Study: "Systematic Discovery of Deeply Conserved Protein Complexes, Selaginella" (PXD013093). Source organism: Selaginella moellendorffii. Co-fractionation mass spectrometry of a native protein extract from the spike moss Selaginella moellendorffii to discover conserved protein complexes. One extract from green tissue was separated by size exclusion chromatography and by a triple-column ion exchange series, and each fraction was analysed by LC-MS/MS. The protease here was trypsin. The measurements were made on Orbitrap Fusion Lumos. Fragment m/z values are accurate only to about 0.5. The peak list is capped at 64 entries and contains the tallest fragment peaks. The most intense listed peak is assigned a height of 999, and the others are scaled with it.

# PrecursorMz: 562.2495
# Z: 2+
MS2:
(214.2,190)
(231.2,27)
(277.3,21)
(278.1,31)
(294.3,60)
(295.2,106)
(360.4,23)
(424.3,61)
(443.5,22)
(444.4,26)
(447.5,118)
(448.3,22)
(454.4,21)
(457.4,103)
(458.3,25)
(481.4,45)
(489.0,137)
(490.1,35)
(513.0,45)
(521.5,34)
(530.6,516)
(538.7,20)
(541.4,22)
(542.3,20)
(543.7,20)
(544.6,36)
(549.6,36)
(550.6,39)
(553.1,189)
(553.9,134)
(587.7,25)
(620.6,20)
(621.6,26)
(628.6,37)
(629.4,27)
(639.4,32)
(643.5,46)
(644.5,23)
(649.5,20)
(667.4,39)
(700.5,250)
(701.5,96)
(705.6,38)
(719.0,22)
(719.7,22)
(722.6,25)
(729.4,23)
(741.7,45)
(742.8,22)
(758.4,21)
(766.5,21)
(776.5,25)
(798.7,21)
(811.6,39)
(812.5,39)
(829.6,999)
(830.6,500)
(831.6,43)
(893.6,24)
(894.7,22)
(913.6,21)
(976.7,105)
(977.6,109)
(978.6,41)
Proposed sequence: FM(ox)EGWYFK
Estimated confidence: very strong, 99%
Matched intensity: 46%; Cleavages seen: 7 of 7; Protein match: Tocopherol cyclase (SELMODRAFT_172178, D8RKD2); Measured neutral mass: 1122.484 Da
Peak assignments: 294.3: y(2); 295.2: b(2); 424.3: b(3); 457.4: y(3); 458.3: y(3) M+1; 481.4: b(4); 489.0: y(7)(2+); 639.4: a(5); 643.5: y(4); 644.5: y(4) M+1; 667.4: b(5); 700.5: y(5); 701.5: y(5) M+1; 811.6: y(6)-H2O; 829.6: y(6); 976.7: y(7); 977.6: b(7); 978.6: b(7) M+1